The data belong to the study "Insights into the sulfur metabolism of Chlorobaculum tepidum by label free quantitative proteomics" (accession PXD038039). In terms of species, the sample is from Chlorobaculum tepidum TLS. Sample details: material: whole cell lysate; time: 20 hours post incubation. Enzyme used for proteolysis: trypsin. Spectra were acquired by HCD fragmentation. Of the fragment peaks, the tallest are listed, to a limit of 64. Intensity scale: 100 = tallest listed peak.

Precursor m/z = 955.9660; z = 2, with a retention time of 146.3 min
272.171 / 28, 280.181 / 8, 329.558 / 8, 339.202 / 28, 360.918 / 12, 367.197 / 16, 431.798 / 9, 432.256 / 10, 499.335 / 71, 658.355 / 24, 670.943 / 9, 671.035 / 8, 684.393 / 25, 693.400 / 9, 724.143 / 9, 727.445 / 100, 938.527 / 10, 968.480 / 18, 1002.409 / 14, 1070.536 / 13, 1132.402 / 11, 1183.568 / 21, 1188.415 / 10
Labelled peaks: 339.202 [a4], 367.197 [b4], 432.256 [y3], 658.355 [y5], 968.480 [y7], 1183.568 [y9]
Possible peptides:
1. [Gln->pyro-Glu]-QVGVFDVNTFYPEKER (probable)
Mods: cyclisation to pyroglutamate on the N-terminus
Monoisotopic mass: 1909.9210 Da
Bonds covered: 5 of 15
From protein: Helicase HerA central domain-containing protein (CT1094, Q8KDF6)
Residues: 235-250
Observed mass: 1909.917 Da